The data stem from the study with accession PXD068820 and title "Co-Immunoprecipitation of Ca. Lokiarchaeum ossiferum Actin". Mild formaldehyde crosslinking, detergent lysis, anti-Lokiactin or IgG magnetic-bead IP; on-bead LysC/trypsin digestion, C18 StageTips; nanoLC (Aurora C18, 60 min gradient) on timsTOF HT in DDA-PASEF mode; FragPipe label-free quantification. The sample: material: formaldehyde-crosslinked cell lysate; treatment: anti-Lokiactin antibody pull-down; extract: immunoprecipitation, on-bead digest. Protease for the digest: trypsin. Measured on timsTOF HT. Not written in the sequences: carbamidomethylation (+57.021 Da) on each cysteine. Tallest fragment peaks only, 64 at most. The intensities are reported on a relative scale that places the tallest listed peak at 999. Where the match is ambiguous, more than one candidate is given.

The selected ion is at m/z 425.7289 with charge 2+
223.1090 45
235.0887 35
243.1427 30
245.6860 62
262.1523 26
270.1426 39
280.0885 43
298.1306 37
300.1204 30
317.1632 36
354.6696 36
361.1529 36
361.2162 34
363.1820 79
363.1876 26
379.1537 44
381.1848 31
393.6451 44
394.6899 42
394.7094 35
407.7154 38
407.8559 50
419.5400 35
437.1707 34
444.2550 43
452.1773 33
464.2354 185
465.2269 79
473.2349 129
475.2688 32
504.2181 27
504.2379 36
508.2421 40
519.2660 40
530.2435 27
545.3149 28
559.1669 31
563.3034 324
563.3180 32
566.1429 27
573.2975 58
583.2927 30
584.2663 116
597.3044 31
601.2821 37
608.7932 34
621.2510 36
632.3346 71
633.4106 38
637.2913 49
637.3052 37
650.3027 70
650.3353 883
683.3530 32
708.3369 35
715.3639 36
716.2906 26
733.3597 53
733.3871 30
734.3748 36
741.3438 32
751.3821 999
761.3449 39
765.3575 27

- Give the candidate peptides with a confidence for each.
  #1 VTSVTTDK 99%

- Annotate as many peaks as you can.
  {"363.1876": "y3", "464.2354": "y4", "563.3034": "y5", "650.3353": "y6", "751.3821": "y7", "270.1426": "b3-H2O"}

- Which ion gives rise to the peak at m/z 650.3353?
  m/z 650.3353 is assigned as y6, that is, the last 6 residues (SVTTDK), charge 1+.

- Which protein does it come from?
  D-amino acid dehydrogenase (NEF87_004804, A0ABY6HYB0), residues 183 to 190.

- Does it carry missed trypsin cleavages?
  Zero missed sites.

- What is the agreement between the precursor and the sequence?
  A theoretical m/z of 425.7295 puts the error at -1.3 ppm.